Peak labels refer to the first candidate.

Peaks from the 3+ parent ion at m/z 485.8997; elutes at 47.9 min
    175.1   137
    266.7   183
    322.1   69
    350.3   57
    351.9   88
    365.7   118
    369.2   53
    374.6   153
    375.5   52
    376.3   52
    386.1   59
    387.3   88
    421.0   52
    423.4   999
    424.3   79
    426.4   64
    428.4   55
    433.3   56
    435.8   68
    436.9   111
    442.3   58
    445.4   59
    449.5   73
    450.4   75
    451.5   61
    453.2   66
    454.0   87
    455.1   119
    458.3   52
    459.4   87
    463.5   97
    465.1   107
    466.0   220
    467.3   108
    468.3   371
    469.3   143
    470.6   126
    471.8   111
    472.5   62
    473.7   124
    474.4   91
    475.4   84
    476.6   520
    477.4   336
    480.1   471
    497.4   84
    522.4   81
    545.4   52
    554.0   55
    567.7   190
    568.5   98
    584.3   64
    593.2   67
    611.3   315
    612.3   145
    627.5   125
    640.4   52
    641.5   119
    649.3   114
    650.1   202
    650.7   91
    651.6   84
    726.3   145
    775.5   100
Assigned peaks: y1 +R = 175.1 | y2 +F = 322.1 | y4 +EC(+57.02) = 611.3 | y5 +D = 726.3 | y6^2 +E = 428.4 | b4^2 = 365.7 | b5^2 +D = 423.4 | b7^2 +EC(+57.02) = 567.7 | b8^2 +F = 641.5 | b2-NH3 = 497.4 | b3-NH3 = 584.3 | parent-H2O^3 = 480.1 | y4 M+1 = 612.3
Proposed peptides:
#1 (+229.16)-RQSEDEC(+57.02)FR	99%
Mods: a TMT 6/10/11-plex tag on the N-terminus and carbamidomethylation on C7; Molecular formula: C56[13C]4H95N18[15N]O21S; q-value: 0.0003; Stretches of unproven order: R1-S3, E6-C7

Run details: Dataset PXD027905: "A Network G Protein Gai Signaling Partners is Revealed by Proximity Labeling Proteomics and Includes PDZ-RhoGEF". The analysed material came from Homo sapiens. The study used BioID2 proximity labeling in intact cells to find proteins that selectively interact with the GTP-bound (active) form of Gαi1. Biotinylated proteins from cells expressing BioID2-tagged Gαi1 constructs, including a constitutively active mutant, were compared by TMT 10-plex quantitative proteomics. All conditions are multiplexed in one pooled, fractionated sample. Peptides were generated by digestion with trypsin. Note that the data were acquired on Orbitrap Fusion with CID fragmentation. Fragment m/z values are accurate only to about 0.5.